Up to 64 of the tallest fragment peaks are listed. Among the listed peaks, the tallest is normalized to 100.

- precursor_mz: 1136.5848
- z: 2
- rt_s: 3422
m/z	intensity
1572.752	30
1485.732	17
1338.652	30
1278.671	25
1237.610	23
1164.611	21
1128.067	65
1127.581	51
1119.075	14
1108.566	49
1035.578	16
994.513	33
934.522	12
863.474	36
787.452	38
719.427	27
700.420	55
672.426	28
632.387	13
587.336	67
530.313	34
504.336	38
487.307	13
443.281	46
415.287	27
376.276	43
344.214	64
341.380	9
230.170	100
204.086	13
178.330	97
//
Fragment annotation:
whole tag 230.170
b1 344.214
y1 376.276
a2 415.287
b2 443.281
y2-NH3 487.307
y2 504.336
b3 530.313
b4 587.336
y3 632.387
a5 672.426
b5 700.420
y4 719.427
b6 787.452
y6 863.474
b7 934.522
y7 994.513
b8 1035.578
y8 1108.566
parent-H2O(2+) 1127.581
parent-NH3(2+) 1128.067
b9 1164.611
y9 1237.610
b10 1278.671
y10 1338.652
y11 1485.732
y12 1572.752
Rank 1: (+229.16)-NVSGISFTENMGSSQQK(+229.16) (confident, 99%)
Calculated monoisotopic mass: 2271.1571 Da
Intensity explained: 88%
Bond coverage: 15 of 16
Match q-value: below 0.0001
Organism: Homo sapiens
Neutral mass: 2271.155 Da
Residues whose order the peaks leave open: G12-S13

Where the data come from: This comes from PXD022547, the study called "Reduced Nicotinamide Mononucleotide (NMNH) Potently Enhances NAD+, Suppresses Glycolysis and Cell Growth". Sample source (organism): Homo sapiens. Conditions of this sample: material: cultured cells. The protein sample was treated with trypsin for digestion. Spectra were recorded on Orbitrap Fusion Lumos using HCD fragmentation.